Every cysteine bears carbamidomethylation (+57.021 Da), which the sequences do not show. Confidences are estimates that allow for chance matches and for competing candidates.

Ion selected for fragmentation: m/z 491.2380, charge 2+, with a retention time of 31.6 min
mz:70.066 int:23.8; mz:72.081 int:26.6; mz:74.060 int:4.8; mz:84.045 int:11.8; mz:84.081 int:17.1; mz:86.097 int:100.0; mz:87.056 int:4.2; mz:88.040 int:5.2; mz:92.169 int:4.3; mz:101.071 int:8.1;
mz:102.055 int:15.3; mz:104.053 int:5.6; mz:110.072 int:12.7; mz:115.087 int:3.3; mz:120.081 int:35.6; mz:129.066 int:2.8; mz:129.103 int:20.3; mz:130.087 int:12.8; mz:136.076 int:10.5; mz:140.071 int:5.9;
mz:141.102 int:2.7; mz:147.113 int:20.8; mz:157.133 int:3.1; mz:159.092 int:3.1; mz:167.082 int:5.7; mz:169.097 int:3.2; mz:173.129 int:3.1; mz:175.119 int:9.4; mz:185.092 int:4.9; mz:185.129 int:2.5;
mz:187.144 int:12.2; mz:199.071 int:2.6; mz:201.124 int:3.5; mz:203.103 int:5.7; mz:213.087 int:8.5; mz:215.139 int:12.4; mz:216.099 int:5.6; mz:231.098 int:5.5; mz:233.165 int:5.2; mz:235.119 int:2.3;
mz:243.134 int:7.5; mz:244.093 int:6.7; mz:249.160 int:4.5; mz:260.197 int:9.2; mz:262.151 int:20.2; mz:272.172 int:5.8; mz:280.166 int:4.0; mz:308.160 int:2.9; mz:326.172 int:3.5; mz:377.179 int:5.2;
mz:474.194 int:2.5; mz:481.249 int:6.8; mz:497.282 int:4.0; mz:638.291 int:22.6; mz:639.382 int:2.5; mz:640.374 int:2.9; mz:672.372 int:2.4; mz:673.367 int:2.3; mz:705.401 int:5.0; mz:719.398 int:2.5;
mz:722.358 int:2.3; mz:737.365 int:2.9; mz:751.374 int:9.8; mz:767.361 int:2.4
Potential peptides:
1) ETLFNDSR (prob. 0.98)
Modified residues: none
Elemental formula: C41H64N12O16
Mass error: +5.2 ppm
Matched intensity: 50%
Bond coverage: 5 of 7
Source protein: GRIP1-associated protein 1 (Gripap1, Q8VD04)
Interpreted peaks:
  74.060 imm(T)
  84.045 imm(E-H2O)
  86.097 imm(L/I)
  87.056 imm(N)
  88.040 imm(D)
  102.055 a1
  120.081 imm(F)
  175.119 y1
  187.144 int. TL-CO
  203.103 a2
  213.087 b2-H2O
  215.139 int. TL
  231.098 b2
  262.151 y2
  326.172 b3-H2O
  377.179 y3
  474.194 y4-NH3
  638.291 y5
  751.374 y6

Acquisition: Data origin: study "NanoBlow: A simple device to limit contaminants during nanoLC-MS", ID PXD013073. In terms of species, the sample is from Mus musculus. Sample details: material: brain tryptic digest; dose: 100 ng peptide injected. Proteolysis was carried out with trypsin. Fragment spectra were generated by HCD and measured on Q Exactive.